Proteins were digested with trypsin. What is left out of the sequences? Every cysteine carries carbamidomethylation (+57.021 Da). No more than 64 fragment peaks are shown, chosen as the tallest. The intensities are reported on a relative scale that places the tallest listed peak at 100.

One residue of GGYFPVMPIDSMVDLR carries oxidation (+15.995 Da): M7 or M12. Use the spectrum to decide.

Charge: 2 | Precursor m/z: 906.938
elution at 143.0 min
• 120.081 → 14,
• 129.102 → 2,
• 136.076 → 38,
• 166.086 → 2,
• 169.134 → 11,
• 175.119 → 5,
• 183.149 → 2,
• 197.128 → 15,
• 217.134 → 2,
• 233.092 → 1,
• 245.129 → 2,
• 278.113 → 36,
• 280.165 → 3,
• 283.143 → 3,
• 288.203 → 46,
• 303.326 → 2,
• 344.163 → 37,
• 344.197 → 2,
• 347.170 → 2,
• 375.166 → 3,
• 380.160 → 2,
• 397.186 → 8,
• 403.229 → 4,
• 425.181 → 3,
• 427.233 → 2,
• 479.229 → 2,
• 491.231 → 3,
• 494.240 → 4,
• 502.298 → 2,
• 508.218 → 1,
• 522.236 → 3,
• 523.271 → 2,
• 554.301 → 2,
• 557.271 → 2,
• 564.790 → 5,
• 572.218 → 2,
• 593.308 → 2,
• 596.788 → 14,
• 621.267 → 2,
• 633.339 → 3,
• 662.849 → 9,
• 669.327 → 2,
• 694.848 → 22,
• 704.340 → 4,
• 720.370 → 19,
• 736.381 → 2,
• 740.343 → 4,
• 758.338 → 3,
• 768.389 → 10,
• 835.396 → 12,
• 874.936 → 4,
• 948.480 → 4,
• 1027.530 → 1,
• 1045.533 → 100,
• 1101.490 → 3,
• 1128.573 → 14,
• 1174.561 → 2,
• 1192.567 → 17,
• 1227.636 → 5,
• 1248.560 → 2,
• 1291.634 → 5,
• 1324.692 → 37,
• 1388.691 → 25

Localization to M7 is in line with y_6 at 720.370, y_7 at 835.396 and y_9 at 1045.533; localization to M12 is not. Modification site M7, peptide GGYFPVM(ox)PIDSMVDLR.

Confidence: 99%
Assigned peaks: 1045.533 [y_9], 288.203 [y_2], 136.076 [Imm-Y], 1324.692 [y_12-CH4SO], 344.163 [internal PVM(ox)], 278.113 [b_3], 1388.691 [y_12], 694.848 [y_12²⁺], 720.370 [y_6], 1192.567 [y_10], 197.128 [internal PV], 1128.573 [y_10-CH4SO], 596.788 [y_10²⁺], 120.081 [Imm-F], 835.396 [y_7], 169.134 [internal PV-CO], 768.389 [y_13²⁺], 662.849 [y_12-CH4SO²⁺], 397.186 [a_4], 175.119 [y_1], 1291.634 [y_11], 564.790 [y_10-CH4SO²⁺], 1227.636 [y_11-CH4SO], 874.936 [prec-CH4SO²⁺], 403.229 [y_3], 948.480 [y_8], 704.340 [b_7-CH4SO], 494.240 [a_5], 425.181 [b_4], 633.339 [y_5], 522.236 [b_5], 491.231 [internal FPVM(ox)], 245.129 [internal FP], 523.271 [y_9²⁺], 736.381 [y_13-CH4SO²⁺], 554.301 [internal PVM(ox)PI], 669.327 [internal PVM(ox)PID], 344.197 [internal FPV], 502.298 [y_4], 1174.561 [y_10-H2O], 217.134 [internal FP-CO], 1027.530 [y_9-H2O]